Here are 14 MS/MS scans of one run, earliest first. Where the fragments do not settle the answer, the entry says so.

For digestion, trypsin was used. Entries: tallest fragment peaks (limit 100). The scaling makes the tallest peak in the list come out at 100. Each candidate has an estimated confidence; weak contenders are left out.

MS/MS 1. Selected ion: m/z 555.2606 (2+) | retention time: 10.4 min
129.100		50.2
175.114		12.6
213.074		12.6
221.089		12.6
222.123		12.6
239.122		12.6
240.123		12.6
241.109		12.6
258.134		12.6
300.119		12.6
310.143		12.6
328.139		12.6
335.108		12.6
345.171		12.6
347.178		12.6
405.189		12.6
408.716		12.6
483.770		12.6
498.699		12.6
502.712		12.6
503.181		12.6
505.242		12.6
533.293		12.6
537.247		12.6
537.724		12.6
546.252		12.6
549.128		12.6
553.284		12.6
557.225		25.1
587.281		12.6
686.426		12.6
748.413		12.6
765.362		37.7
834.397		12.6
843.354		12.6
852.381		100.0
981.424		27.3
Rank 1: KESPDYSQR
P(correct): 0.99
Competing matches: none found
Modifications: none
Identified fragments: y7 852.381; y6 765.362; y8 981.424; y1 175.114; b2-17 241.109; int(SPD) 300.119; b3-17 328.139; b3 345.171; precursor-18^2 546.252; y4 553.284; y7-18 834.397

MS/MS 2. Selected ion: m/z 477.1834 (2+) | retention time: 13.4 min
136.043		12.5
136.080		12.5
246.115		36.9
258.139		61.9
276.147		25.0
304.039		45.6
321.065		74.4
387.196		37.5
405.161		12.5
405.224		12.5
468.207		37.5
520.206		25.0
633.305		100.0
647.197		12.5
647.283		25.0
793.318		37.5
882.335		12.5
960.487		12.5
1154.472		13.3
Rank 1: C(+57.02)C(+57.02)LDEEK
P(correct): 0.99
Competing matches: none found
Modifications: carbamidomethylation on C1 and carbamidomethylation on C2
Identified fragments: y5 633.305; b2 321.065; y2-18 258.139; y3-18 387.196; y6 793.318; y2 276.147; y4 520.206

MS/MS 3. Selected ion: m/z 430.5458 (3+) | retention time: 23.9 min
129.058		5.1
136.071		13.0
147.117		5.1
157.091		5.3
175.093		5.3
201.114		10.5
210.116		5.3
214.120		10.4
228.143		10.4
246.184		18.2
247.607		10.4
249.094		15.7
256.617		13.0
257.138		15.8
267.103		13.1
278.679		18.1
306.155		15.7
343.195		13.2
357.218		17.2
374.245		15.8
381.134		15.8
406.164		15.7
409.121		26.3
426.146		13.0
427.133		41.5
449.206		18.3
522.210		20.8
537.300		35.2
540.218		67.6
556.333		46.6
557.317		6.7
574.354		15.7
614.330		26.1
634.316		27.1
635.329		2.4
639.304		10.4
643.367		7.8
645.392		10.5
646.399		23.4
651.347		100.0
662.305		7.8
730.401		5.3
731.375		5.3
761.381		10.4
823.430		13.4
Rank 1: EHC(+57.02)IVNYQVK
P(correct): 0.99
Competing matches: none found
Modifications: carbamidomethylation on C3
Identified fragments: y5 651.347; b4 540.218; b3 427.133; y4 537.300; y5-17 634.316; b3-18 409.121; b4-18 522.210; y2 246.184; y3-17 357.218; y3 374.245; b2-18 249.094; b2 267.103; int(VN) 214.120; b5 639.304; y1 147.117; y5-17 isotope 635.329

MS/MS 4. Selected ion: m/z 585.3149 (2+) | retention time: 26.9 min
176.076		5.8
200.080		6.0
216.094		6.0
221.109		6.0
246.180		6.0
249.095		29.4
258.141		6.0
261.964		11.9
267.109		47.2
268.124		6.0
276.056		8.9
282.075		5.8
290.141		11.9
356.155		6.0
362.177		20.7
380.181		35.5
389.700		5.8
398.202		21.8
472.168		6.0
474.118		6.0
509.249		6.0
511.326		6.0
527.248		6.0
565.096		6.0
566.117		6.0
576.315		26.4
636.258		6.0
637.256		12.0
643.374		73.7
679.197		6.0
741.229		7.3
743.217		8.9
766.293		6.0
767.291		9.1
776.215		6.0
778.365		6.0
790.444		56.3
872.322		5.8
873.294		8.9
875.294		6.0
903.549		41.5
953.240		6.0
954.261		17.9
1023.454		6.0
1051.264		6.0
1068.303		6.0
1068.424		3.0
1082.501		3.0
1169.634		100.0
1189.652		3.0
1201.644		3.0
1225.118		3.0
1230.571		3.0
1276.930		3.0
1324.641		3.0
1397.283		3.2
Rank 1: EHLFPTAQVK
P(correct): 0.90
Competing matches: none found
Modifications: none
Identified fragments: precursor 1169.634; y6 643.374; y7 790.444; b2 267.109; y8 903.549; b2-18 249.095; precursor-18^2 576.315; int(PTAQ) 398.202; b3-18 362.177; y2 246.180; b4-18 509.249; b4 527.248; b7-18^2 389.700

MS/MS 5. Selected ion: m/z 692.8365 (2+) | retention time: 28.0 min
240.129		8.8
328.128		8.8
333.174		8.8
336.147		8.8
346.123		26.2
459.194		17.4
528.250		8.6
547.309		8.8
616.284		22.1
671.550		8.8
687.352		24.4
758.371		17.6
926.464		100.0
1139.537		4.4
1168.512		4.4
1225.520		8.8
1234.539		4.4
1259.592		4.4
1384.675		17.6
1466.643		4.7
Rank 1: TDELPAAAPADSAR
P(correct): 0.90
Competing matches: none found
Modifications: none
Identified fragments: y10 926.464; b3 346.123; y7 687.352; y6 616.284; y8 758.371; precursor 1384.675; b4 459.194; int(PAA) 240.129; y3 333.174; b12 1139.537

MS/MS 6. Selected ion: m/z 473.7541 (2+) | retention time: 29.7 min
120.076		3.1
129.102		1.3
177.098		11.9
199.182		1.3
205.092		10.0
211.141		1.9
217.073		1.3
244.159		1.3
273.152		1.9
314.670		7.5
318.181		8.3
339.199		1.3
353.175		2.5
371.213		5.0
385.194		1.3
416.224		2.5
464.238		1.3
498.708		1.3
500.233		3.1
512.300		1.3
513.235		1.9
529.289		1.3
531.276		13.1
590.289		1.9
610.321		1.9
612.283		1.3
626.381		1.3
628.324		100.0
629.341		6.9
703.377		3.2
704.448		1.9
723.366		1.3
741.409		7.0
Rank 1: TVRSSPGSR
P(correct): 0.45
Competing matches: GFLPPASEK picked at isotope +1 [0.20]
Identified fragments (first sequence): b6 628.324; b5 531.276; b6^2 314.670; y4 416.224; y6 590.289; b6-18 610.321; b3-18 339.199

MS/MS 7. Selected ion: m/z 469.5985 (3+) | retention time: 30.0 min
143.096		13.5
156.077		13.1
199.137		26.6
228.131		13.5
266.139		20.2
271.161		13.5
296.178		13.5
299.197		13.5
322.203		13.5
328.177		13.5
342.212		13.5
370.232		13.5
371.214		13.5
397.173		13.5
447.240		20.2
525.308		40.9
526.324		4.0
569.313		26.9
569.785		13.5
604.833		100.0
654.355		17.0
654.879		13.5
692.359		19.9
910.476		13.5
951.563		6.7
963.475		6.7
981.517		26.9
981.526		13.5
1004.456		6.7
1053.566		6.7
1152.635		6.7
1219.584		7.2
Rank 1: VVAGVAAALAHKYH
P(correct): 0.99
Competing matches: none found
Modifications: none
Identified fragments: y12^2 604.833; y11^2 569.313; b2 199.137; y3 447.240; y13^2 654.355; int(VAG) 228.131; y5^2 328.177; y8 910.476; y9 981.526; y1 156.077

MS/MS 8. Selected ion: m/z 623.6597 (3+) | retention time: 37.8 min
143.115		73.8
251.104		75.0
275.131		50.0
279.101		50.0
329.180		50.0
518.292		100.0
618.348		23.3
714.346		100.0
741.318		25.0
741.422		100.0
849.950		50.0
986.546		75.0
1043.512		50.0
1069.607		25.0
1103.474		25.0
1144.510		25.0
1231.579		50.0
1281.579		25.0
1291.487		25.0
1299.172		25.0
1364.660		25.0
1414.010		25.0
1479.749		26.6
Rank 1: GLSAIPVSTFYSQPHHK
P(correct): 0.90
Competing matches: none found
Modifications: none
Identified fragments: y4 518.292; y12^2 714.346; int(YS) 251.104; a2 143.115; b4 329.180; y15^2 849.950; y8 1043.512; y10 1231.579; y9 1144.510

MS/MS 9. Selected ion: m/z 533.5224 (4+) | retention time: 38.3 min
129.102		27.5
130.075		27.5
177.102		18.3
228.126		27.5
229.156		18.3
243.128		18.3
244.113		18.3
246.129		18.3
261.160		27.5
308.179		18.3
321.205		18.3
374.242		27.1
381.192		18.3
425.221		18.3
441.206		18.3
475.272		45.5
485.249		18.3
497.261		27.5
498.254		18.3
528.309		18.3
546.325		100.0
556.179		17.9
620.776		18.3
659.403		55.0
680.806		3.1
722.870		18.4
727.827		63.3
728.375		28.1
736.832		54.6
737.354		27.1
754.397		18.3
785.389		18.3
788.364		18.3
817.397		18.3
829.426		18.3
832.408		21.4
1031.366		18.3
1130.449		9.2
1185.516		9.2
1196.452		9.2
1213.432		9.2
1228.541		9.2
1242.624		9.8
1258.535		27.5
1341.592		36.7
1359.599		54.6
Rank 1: KVC(+57.02)IDSEHSSDTLLATLNK
P(correct): 0.90
Competing matches: none found
Modifications: carbamidomethylation on C3
Identified fragments: y5 546.325; b13-18^2 727.827; y6 659.403; b13^2 736.832; b12 1359.599; y4 475.272; b12-18 1341.592; y1-18 129.102; y2 261.160; b11 1258.535; y3 374.242; b7 832.408; y6-18^2 321.205; y5-18 528.309; b11-18^2 620.776

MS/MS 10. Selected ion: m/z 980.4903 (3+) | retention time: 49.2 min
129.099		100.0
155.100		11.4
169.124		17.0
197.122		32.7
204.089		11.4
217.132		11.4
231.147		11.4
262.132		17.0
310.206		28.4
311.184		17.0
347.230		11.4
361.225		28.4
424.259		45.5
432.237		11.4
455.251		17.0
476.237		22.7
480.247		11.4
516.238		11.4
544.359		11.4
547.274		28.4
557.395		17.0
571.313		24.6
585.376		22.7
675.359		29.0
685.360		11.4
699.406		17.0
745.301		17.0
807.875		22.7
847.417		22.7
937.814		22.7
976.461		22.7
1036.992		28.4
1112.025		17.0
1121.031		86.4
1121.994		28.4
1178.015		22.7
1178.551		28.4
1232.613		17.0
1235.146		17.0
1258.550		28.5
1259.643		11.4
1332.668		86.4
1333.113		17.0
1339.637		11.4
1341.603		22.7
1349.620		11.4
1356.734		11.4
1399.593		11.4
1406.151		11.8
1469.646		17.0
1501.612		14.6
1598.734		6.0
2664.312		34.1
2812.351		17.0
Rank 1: KFPVLNPATEEVIC(+57.02)HVEEGDKADVDK
P(correct): 0.85
Competing matches: KFPVINPATEEVIC(+57.02)HVEEGDKADVDK [0.15]
Modifications: carbamidomethylation on C14
Identified fragments (first sequence): y1-18 129.099; y20^2 1121.031; y24^2 1332.668; int(PVLN) 424.259; y24 2664.312; y6 675.359; y5 547.274; y18^2 1036.992; y4 476.237; b5 585.376; y14^2 807.875; y8 847.417; y9 976.461; y21^2 1178.015; y12 1341.603; y2 262.132; b4-17 455.251; b6 699.406; y20-18^2 1112.025; b22^2 1232.613; y13 1501.612; y25^2 1406.151; b24^2 1339.637

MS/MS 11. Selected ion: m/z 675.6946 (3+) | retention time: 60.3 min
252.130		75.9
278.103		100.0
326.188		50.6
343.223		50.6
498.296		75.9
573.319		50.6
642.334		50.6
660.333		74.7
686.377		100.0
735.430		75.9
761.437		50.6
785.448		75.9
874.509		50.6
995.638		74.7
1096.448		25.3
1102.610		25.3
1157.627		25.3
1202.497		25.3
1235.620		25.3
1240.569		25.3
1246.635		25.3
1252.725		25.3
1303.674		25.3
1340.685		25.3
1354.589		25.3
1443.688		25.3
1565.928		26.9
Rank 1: NYPATIIQEPLVLTEPAR
P(correct): 0.90
Competing matches: none found
Modifications: none
Identified fragments: b2 278.103; y6 686.377; y9^2 498.296; y7 785.448; b6 660.333; y3-17 326.188; y3 343.223; y5 573.319; b6-18 642.334; y16^2 874.509; y11-17 1235.620; y11 1252.725

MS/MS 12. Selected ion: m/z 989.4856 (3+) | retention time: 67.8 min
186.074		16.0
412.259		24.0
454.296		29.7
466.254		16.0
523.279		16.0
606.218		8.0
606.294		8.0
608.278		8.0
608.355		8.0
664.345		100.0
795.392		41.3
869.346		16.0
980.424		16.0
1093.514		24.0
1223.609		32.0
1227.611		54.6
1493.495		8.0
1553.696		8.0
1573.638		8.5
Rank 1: IVQLLGQC(+57.02)DAEIFQEEGQIMPTYQR
P(correct): 0.90
Competing matches: none found
Modifications: carbamidomethylation on C8
Identified fragments: y5 664.345; b11 1227.611; y6 795.392; b4 454.296; int(QLLG) 412.259; y9 1093.514; y3 466.254

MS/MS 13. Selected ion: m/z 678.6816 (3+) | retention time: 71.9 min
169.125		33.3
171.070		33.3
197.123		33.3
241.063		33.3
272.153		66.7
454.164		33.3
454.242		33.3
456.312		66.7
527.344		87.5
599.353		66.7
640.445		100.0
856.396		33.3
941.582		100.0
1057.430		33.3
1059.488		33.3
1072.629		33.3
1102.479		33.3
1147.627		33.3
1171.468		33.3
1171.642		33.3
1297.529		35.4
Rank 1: DMLC(+57.02)ITEETFGPLAPVIK
P(correct): 0.90
Competing matches: none found
Modifications: carbamidomethylation on C4
Identified fragments: y6 640.445; y9 941.582; y5 527.344; y4 456.312; b11 1297.529; int(PV) 197.123; y11 1171.642

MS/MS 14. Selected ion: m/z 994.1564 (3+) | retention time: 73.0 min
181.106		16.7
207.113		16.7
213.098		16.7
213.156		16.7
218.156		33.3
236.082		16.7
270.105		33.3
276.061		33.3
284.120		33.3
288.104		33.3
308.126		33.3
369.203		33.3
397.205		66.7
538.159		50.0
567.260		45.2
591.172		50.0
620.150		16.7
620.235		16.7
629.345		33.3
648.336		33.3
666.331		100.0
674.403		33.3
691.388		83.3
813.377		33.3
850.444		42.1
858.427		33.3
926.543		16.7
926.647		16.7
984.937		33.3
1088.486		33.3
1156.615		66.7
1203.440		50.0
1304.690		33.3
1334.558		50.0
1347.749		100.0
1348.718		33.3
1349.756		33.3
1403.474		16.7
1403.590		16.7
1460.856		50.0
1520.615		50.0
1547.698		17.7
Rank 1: HATGEAVFC(+57.02)DDMSVLPGELFLAVVTSSK
P(correct): 0.90
Competing matches: none found
Modifications: carbamidomethylation on C9
Identified fragments: b7 666.331; y13 1347.749; y7 691.388; int(LPGE) 397.205; int(FC(+57.02)DD) 538.159; b11 1203.440; b12 1334.558; y14 1460.856; b14 1520.615; b6 567.260; b6^2 284.120; b7-18 648.336; y13^2 674.403; b8 813.377; b10 1088.486; a2 181.106; b13-18 1403.590